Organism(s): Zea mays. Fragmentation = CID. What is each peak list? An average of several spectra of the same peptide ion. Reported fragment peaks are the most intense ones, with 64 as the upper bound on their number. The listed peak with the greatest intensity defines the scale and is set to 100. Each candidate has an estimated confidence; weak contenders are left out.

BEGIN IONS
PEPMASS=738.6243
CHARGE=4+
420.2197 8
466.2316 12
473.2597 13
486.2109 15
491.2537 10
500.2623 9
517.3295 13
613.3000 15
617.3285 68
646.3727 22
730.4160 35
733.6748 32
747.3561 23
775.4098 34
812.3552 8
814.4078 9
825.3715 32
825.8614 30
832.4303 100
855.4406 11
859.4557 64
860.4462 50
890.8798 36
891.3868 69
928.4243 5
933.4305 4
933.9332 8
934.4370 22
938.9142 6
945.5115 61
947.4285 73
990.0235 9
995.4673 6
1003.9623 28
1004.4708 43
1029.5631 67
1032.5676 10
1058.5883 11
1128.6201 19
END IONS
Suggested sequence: ASHVAFEC[+57.0215]ALQSHPNMLILGEEVALSK (90%)
Mods: carbamidomethylation on C8
Chemical formula: C129H207N35O40S2
Interpreted peaks:
b5	466.23
y9(2+)	473.26
y5	517.33
b6	613.30
y6	646.37
y7	775.41
b22(3+)	812.36
y8-H2O	814.41
b15(2+)	825.37
b15(2+)+i	825.86
y8	832.43
y16-H2O(2+)	860.45
b16(2+)	890.88
b16(2+)+i	891.39
b17-NH3(2+)	938.91
y9	945.51
b17(2+)	947.43
y18(2+)	990.02
b18-NH3(2+)	995.47
b18(2+)	1003.96
b18(2+)+i	1004.47
y10	1058.59